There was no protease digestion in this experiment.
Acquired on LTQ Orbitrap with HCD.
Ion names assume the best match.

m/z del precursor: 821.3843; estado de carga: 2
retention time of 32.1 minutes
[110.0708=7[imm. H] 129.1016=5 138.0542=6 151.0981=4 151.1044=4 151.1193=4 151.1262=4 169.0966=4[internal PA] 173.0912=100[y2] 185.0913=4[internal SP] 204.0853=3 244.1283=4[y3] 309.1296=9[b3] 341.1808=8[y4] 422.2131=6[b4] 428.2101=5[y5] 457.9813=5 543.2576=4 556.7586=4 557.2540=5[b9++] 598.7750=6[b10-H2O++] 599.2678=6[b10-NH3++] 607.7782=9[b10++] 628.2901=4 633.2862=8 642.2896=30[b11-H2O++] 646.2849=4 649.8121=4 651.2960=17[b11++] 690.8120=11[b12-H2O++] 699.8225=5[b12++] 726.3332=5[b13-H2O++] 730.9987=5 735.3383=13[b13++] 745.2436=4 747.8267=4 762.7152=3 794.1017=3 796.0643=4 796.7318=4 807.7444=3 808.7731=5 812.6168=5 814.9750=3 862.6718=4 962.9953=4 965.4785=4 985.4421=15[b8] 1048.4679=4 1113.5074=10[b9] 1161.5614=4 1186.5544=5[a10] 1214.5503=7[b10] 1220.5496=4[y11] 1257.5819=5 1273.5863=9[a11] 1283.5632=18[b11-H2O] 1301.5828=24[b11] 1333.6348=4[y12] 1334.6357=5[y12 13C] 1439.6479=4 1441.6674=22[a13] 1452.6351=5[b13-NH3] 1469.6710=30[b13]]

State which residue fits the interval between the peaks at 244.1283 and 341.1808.
The residue matching the gap of 97.0525 is proline (P), residue mass 97.0528.

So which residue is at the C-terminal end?
Glycine, symbol G.

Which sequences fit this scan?
NGHLYREDQTSPAPG
Confidence: 99%

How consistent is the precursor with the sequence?
Referenced to the computed m/z of 821.3844, the error is -0.2 ppm.